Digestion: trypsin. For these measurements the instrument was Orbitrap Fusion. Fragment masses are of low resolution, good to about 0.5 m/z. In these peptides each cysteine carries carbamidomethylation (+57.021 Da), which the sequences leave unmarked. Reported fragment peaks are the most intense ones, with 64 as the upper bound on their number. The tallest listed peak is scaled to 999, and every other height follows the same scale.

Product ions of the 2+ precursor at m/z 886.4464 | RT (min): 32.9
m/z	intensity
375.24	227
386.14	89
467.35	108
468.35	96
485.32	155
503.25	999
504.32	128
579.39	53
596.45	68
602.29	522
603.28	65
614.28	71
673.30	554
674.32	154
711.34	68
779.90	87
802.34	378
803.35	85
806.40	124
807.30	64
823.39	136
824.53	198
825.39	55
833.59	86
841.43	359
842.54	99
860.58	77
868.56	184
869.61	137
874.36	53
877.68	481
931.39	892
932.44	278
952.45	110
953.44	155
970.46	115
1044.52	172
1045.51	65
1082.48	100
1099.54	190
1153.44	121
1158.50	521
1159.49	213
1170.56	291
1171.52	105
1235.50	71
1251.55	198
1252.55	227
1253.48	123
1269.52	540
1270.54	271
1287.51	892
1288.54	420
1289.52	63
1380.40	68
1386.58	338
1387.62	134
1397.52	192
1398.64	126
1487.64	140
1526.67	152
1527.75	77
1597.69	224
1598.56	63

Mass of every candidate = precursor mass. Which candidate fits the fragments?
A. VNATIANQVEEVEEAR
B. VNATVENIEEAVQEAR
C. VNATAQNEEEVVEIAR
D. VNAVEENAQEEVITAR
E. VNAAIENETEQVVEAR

Answer: B

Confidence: 99%
Fragment matches: 375.24 is y3; 386.14 is b4; 467.35 is b5-18; 485.32 is b5; 503.25 is y4; 504.32 is y4 isotope; 596.45 is b6-18; 602.29 is y5; 603.28 is y5 isotope; 614.28 is b6; 673.30 is y6; 674.32 is y6 isotope; 711.34 is b7-17; 779.90 is y14(2+); 802.34 is y7; 803.35 is y7 isotope; 823.39 is b8-18; 841.43 is b8; 842.54 is b8 isotope; 877.68 is p-18(2+); 931.39 is y8; 932.44 is y8 isotope; 952.45 is b9-18; 953.44 is b9-17; 970.46 is b9; 1044.52 is y9; 1045.51 is y9 isotope; 1082.48 is b10-17; 1099.54 is b10; 1153.44 is b11-17; 1158.50 is y10; 1159.49 is y10 isotope; 1170.56 is b11; 1171.52 is b11 isotope; 1251.55 is b12-18; 1252.55 is b12-17; 1253.48 is b12-17 isotope; 1269.52 is b12; 1287.51 is y11; 1288.54 is y11 isotope; 1386.58 is y12; 1387.62 is y12 isotope; 1397.52 is b13; 1398.64 is b13 isotope; 1487.64 is y13; 1526.67 is b14; 1527.75 is b14 isotope; 1597.69 is b15; 1598.56 is b15 isotope